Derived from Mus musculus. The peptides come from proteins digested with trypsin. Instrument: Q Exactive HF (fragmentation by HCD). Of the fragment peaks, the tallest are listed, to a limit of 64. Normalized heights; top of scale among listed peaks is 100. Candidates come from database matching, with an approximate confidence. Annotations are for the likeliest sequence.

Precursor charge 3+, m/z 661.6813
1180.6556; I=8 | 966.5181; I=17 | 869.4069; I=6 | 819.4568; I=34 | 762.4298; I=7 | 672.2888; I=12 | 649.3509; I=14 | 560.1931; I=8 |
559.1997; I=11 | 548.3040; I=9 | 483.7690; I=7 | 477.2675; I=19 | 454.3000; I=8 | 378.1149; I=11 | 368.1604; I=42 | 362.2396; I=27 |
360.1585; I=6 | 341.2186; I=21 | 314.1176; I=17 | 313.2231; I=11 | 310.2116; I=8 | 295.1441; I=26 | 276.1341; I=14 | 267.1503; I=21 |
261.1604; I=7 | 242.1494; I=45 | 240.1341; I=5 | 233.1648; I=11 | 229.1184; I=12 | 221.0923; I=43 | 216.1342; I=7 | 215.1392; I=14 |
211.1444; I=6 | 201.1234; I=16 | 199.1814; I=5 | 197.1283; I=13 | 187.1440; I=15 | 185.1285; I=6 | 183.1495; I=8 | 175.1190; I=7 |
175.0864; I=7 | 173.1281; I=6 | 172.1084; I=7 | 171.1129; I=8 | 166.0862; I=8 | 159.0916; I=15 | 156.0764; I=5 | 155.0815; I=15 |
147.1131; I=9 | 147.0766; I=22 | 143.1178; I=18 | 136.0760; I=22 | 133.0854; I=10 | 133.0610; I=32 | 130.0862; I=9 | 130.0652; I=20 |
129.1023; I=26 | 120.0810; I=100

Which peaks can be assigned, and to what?
147.1131 (y1+), 362.2396 (y3+), 477.2675 (y4+), 548.3040 (y5+), 649.3509 (y6+), 762.4298 (y7+), 819.4568 (y8+), 966.5181 (y9+), 483.7690 (y9++), 1180.6556 (y11+), 129.1023 (y1-H2O+), 130.0862 (y1-NH3+), 314.1176 (b3-NH3+), 559.1997 (b5-H2O+), 672.2888 (b6-H2O+), 172.1084 (a2+), 360.1585 (internal-MDI), 378.1149 (internal-MMD), 120.0810 (immonium F)

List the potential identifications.
QAMMDIITLFGLTAN(deam)SKK (near certain, 99%)